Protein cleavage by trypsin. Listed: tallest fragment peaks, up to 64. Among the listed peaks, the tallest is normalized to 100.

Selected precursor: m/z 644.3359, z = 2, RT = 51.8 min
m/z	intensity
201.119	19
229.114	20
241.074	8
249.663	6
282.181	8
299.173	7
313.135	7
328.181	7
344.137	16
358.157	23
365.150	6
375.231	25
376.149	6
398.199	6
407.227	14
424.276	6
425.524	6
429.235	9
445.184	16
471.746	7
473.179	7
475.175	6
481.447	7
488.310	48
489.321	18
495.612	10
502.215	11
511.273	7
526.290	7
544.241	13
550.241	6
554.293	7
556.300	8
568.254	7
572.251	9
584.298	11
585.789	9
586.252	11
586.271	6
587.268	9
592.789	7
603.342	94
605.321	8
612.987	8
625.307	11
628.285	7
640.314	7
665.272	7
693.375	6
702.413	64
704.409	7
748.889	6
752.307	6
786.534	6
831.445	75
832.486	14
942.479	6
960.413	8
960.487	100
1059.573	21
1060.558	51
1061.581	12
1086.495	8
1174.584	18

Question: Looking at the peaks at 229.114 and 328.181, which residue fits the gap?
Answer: The gap is 99.067, which matches valine (V), residue mass 99.068.

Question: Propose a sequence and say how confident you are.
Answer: LDVEEVDLSLR [0.99]

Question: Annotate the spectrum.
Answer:
- y3, 375.231
- y4, 488.310
- y5, 603.342
- y6, 702.413
- y7, 831.445
- y8, 960.487
- y9, 1059.573
- y10, 1174.584
- b2, 229.114
- b3, 328.181
- b5, 586.271
- y7-H2O(2+), 407.227
- y8-H2O, 942.479
- y8-H2O(2+), 471.746
- b5-H2O, 568.254
- a2, 201.119
- int VEE, 358.157
- int DVEE, 473.179